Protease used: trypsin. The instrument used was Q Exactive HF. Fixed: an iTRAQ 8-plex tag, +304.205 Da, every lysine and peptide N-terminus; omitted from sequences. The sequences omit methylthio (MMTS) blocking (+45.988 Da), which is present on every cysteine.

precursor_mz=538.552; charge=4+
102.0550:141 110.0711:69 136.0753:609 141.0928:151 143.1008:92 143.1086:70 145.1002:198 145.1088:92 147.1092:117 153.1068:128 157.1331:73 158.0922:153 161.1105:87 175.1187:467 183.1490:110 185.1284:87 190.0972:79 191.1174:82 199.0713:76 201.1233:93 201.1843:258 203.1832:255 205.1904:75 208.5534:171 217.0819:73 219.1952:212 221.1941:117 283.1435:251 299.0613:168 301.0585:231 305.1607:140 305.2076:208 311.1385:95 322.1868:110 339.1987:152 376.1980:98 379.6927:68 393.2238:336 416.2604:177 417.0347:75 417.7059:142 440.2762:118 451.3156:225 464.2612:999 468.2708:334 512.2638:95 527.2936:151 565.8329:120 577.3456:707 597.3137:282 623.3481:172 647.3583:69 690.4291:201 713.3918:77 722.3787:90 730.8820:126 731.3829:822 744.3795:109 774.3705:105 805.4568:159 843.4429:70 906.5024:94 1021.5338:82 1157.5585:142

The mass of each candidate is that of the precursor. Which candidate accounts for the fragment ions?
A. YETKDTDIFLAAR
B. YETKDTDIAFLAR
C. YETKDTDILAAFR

Option C. Count of matched b and y ions: 11 for A, 11 for B and 14 for C.

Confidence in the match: high, 99%
Fragment assignments:
mz,ion
464.2612,y4+
731.3829,b7++
577.3456,y5+
136.0753,imm. Y
175.1187,y1+
393.2238,y3+
468.2708,b1+
597.3137,b2+
690.4291,y6+
623.3481,b5++
805.4568,y7+
158.0922,y1-NH3+
102.0550,imm. E
305.1607,y2-NH3+
565.8329,b4++
440.2762,a1+
322.1868,y2+
376.1980,y3-NH3+
906.5024,y8+
722.3787,b7-H2O++
185.1284,internal-LA
1021.5338,y9+
199.0713,internal-DT-H2O
157.1331,internal-LA-CO
217.0819,internal-DT